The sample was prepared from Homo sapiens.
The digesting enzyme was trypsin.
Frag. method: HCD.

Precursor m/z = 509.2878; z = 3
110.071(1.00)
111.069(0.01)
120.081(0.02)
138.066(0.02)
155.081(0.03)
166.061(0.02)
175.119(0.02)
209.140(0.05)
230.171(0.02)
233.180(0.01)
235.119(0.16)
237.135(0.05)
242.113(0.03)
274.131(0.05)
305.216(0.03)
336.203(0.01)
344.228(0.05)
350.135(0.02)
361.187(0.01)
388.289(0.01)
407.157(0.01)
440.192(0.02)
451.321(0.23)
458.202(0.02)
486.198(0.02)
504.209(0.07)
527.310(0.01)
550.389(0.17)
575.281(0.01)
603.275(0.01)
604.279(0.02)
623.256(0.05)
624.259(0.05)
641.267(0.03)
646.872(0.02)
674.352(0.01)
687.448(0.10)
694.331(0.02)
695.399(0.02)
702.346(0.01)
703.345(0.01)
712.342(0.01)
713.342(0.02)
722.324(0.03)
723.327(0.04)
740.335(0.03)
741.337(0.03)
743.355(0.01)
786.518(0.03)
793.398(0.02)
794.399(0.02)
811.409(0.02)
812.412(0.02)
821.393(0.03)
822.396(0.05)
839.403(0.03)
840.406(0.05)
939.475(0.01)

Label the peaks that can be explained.
y1 +K(tmtpro) 451.321; y2 +V 550.389; y3 +H 687.448; y3 2+ 344.228; y4 +V 786.518; b2 +HP 235.119; b6 641.267; b7 +V 740.335; b8 +V 839.403; b3-H2O 274.131; b6-H2O 623.256; b7-H2O 722.324; b8-H2O 821.393; a7 712.342; a8 811.409; PG internal 155.081; VH-CO internal 209.140; VH internal 237.135; PGS internal 242.113; VVH internal 336.203; SFD internal 350.135; GSFD internal 407.157; PGSFD internal 504.209; PGSFDV internal 603.275; immonium H 110.071; immonium F 120.081; whole tag 305.216

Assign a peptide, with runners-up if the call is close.
HPGSFDVVHVK(tmtpro) (prob. 99%)